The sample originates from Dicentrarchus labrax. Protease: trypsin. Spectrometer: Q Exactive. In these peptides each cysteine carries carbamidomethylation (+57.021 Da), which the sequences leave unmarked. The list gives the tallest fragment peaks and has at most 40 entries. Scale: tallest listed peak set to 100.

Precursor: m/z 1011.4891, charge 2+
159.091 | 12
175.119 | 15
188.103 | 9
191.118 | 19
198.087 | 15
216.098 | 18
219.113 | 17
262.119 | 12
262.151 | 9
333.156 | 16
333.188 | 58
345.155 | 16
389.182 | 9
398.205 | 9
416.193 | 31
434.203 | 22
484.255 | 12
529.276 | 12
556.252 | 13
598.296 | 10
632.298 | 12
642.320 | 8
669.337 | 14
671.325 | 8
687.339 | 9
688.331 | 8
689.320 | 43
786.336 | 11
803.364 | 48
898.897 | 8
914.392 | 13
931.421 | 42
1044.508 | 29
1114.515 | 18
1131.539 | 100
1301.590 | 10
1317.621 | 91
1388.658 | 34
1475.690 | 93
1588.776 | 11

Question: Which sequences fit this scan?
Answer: AFNTLSAWSLQNGPSDASR [0.99]

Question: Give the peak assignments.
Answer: 175.119 = y1 | 262.151 = y2 | 333.188 = y3 | 632.298 = y6 | 689.320 = y7 | 803.364 = y8 | 931.421 = y9 | 1044.508 = y10 | 1131.539 = y11 | 1317.621 = y12 | 1388.658 = y13 | 1475.690 = y14 | 1588.776 = y15 | 219.113 = b2 | 333.156 = b3 | 434.203 = b4 | 786.336 = y8-NH3 | 914.392 = y9-NH3 | 1114.515 = y11-NH3 | 416.193 = b4-H2O | 529.276 = b5-H2O | 687.339 = b7-H2O | 688.331 = b7-NH3 | 191.118 = a2 | 188.103 = NT-CO internal | 198.087 = NT-H2O internal | 216.098 = NT internal | 262.119 = FN internal | 345.155 = SAW internal | 159.091 = imm. W

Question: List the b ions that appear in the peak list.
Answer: b2, b3 and b4.

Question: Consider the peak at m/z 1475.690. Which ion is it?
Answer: m/z 1475.690 is assigned as y14, that is, the last 14 residues (SAWSLQNGPSDASR), charge 1+.